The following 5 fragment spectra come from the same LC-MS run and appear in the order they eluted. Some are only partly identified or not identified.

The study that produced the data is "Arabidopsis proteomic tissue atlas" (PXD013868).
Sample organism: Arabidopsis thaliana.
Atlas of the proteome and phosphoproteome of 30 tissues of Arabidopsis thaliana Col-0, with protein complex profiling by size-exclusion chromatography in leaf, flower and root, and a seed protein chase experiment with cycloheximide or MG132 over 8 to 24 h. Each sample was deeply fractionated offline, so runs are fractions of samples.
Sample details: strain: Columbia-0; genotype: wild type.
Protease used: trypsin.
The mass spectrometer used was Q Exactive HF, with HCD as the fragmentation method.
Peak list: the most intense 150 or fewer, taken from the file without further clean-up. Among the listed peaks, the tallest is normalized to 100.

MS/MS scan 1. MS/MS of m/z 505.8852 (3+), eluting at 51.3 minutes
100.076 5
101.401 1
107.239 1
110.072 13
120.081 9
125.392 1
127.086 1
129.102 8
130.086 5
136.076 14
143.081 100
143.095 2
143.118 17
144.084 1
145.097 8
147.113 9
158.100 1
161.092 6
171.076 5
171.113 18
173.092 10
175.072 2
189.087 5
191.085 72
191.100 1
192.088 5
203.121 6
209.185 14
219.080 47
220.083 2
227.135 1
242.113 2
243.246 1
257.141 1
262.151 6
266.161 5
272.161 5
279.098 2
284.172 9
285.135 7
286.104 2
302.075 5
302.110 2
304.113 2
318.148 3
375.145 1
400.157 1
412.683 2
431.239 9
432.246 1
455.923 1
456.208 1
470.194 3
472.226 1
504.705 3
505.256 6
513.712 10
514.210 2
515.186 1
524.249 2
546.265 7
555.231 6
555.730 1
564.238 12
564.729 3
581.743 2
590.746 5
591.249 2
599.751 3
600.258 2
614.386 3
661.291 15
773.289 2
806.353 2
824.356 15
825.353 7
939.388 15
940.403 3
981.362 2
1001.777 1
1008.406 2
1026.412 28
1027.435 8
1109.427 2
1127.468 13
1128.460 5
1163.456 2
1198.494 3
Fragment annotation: 147.113 y1+, 284.172 y2+, 431.239 y3+, 546.265 y4+, 661.291 y5+, 824.356 y6+, 412.683 y6++, 939.388 y7+, 470.194 y7++, 1026.412 y8+, 513.712 y8++, 1127.468 y9+, 564.238 y9++, 1198.494 y10+, 599.751 y10++, 219.080 b2+, 318.148 b3+, 129.102 y1-H2O+, 130.086 y1-NH3+, 266.161 y2-H2O+, 806.353 y6-H2O+, 1008.406 y8-H2O+, 555.231 y9-H2O++, 590.746 y10-H2O++, 472.226 b5-H2O+, 191.085 a2+, 143.118 internal VA-CO, 145.097 internal AT-CO, 161.092 internal TS-CO, 171.076 internal TS-H2O, 171.113 internal VA, 173.092 internal AT, 189.087 internal TS, 257.141 internal FH-CO, 272.161 internal VAT, 279.098 internal DY, 285.135 internal FH, 286.104 internal TSD-H2O, 304.113 internal TSD, 515.186 internal DDFH, 110.072 imm. H, 120.081 imm. F, 136.076 imm. Y, 192.088 a2+ M+1, 220.083 b2+ M+1, 432.246 y3+ M+1, 514.210 y8++ M+1, 555.730 y9-H2O++ M+1, 591.249 y10-H2O++ M+1, 600.258 y10++ M+1, 825.353 y6+ M+1
Match: SMVATSDYDDFHK
Probability: 0.99

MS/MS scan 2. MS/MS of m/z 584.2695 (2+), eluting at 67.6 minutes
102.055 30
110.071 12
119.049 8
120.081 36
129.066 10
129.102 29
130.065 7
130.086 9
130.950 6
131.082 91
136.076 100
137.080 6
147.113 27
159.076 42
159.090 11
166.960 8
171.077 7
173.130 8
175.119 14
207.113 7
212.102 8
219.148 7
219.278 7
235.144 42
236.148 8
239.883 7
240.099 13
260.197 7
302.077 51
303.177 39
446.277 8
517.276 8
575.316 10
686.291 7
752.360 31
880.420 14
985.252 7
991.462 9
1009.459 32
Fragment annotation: 175.119 y1+, 752.360 y6+, 880.420 y7+, 1009.459 y8+, 159.076 b2+, 991.462 y8-H2O+, 131.082 a2+, 102.055 imm. E, 120.081 imm. F
Match: TGEQDTFVDR
Probability: 0.75
Alternatives: something unlisted, 0.25

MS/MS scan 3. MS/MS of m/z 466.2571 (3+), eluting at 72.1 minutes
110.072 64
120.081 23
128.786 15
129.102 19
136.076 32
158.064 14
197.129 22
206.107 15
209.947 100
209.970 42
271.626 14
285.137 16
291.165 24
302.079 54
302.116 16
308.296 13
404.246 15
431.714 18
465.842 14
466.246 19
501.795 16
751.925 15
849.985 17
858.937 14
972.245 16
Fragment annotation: no assignments
Match: no reliable match

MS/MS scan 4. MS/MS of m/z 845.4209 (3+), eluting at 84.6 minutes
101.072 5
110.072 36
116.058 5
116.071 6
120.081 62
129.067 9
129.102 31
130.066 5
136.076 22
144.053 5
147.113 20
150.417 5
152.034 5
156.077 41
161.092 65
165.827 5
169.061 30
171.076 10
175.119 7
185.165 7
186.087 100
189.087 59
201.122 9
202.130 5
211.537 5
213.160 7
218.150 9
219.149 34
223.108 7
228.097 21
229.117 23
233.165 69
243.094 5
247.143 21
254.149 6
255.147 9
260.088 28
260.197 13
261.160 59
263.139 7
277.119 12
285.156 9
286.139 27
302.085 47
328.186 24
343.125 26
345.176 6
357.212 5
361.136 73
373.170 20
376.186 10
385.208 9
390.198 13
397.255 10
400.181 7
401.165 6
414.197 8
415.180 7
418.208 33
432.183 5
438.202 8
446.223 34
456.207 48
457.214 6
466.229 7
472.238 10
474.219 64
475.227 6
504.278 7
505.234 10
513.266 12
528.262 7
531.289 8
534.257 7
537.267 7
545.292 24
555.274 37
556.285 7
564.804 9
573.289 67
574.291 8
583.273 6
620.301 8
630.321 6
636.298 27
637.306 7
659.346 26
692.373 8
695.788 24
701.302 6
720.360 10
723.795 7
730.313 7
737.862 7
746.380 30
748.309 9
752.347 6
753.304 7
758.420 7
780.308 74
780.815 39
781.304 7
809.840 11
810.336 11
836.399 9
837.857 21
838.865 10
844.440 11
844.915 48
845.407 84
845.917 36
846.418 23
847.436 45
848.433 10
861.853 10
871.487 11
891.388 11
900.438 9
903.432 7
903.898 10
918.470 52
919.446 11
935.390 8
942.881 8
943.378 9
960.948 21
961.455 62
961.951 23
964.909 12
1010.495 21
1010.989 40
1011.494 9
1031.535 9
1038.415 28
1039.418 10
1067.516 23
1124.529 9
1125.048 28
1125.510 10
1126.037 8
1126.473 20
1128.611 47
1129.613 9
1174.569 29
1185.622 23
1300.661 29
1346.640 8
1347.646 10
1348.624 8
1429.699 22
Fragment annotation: no assignments
Match: not identified

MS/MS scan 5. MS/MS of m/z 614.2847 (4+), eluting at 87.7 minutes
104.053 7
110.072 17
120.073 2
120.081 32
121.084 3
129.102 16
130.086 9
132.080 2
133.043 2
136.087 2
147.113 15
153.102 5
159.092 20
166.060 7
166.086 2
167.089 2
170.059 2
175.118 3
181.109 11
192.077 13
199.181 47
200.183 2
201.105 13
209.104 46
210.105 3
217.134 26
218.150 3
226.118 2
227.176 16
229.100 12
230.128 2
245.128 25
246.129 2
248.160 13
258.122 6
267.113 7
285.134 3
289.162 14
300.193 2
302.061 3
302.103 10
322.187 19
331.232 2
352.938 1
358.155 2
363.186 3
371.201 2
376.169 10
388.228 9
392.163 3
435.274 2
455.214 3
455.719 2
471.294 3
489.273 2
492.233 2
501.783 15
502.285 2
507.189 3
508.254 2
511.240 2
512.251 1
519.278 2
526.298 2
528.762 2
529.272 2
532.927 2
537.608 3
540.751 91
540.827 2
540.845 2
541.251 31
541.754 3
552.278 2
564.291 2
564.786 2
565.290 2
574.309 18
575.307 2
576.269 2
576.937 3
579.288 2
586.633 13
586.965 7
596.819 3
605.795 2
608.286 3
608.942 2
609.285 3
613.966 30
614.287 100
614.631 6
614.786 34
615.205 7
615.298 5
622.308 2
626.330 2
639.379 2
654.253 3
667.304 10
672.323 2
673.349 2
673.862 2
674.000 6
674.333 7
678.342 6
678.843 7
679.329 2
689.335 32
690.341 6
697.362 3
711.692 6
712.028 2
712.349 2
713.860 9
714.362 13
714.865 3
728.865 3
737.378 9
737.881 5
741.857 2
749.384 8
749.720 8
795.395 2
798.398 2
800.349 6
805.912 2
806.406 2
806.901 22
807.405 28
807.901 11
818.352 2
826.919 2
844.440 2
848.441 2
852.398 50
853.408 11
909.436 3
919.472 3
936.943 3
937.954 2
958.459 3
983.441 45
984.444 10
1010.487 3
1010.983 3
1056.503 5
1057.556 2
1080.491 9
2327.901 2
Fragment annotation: no assignments
Match: unassigned